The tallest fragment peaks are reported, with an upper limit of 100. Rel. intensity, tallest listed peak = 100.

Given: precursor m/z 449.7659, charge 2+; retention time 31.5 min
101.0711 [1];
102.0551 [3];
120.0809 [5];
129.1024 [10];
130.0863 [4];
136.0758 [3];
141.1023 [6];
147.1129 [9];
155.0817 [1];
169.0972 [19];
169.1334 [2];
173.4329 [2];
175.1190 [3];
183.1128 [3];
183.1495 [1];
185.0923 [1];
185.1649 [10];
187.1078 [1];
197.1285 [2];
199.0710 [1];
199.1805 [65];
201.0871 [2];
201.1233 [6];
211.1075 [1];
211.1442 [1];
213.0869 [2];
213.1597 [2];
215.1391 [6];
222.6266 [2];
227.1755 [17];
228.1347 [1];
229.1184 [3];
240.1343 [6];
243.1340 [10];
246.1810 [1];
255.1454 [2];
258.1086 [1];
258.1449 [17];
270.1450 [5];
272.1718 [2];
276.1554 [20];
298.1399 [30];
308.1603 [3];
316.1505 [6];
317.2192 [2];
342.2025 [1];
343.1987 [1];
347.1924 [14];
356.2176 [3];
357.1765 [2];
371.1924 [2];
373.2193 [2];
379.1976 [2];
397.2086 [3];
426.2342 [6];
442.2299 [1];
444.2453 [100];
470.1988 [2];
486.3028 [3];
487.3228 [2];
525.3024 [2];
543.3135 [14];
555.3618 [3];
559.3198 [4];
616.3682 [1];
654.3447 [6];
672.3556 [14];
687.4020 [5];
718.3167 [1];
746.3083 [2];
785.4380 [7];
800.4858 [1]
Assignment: LLEVPAEK (99%)
Mods: none
Formula: C41H71N9O13
Theoretical neutral mass: 897.5171 Da
Precursor error: +0.1 ppm
Matched intensity: 80%
Species: Beta vulgaris
Measured neutral mass: 897.517 Da
Order not fixed by the main ion series: none
Matched peaks:
y4+ 444.2453
a2+ 199.1805
internal PAE 298.1399
y2+ 276.1554
internal PA 169.0972
y2-H2O+ 258.1449
b2+ 227.1755
y6+ 672.3556
y5+ 543.3135
y3+ 347.1924
y1-H2O+ 129.1024
internal LE 243.1340
y1+ 147.1129
y7+ 785.4380
y6-H2O+ 654.3447
internal EV-CO 201.1233
y4-H2O+ 426.2342
internal LE-CO 215.1391
internal PA-CO 141.1023
y1-NH3+ 130.0863
internal EV 229.1184
imm. E 102.0551
internal EVPA 397.2086
b3+ 356.2176
internal AE 201.0871
y5-H2O+ 525.3024
internal VP-CO 169.1334
y4++ 222.6266
internal VP 197.1285
internal EV-H2O 211.1075
internal LEV 342.2025

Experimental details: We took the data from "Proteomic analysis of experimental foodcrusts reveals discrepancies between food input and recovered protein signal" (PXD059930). Proteolytic enzyme: trypsin. The fragmentation method was HCD, and the measurements were made on Orbitrap Fusion.